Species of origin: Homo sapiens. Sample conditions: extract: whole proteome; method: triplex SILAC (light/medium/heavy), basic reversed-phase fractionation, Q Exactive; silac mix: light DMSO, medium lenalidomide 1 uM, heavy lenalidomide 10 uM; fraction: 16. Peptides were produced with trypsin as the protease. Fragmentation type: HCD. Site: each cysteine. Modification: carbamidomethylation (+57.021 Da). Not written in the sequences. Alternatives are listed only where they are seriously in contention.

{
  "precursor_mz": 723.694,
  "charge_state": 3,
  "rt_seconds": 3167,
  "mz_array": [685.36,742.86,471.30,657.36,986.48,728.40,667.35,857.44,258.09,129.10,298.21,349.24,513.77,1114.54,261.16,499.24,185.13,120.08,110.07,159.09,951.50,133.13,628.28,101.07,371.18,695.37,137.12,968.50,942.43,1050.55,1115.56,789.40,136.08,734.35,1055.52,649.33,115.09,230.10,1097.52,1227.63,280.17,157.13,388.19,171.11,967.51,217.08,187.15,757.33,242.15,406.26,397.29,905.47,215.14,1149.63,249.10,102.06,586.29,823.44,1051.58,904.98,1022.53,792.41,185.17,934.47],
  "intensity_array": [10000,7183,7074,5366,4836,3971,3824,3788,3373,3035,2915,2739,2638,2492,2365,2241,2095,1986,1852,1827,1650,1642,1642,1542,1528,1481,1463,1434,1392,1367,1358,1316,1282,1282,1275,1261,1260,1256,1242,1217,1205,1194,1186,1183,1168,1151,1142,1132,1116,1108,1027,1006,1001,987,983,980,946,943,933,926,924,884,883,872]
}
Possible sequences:
1. DGKSPTVPCLQEEAGEPLGGK - 99%
PTMs: only the fixed ones
Molecular formula: C91H149N25O34S
Calculated monoisotopic mass: 2168.0419 Da
Explained intensity: 60%
Bonds covered: 11 of 20
Precursor neutral mass: 2168.060 Da
Order not shown by the fragments: D1-S4, P5-T6, P8-C9, G15-E16, P17-L18, G19-K21
Marked peaks:
685.36: b7
742.86: y14^2+
471.30: y5
657.36: y7
986.48: y10
728.40: y8
667.35: b7-H2O
857.44: y9
258.09: int(PC)
129.10: y1-H2O
1114.54: y11
261.16: y3
499.24: int(PCLQ)
628.28: int(PCLQE)
101.07: immonium Q
371.18: int(PCL)
942.43: b9
734.35: y14-NH3^2+
1055.52: b10
230.10: int(PC-CO)
1097.52: y11-NH3
1227.63: y12
388.19: b4
171.11: int(LG)
242.15: int(LQ)
102.06: immonium E
586.29: b6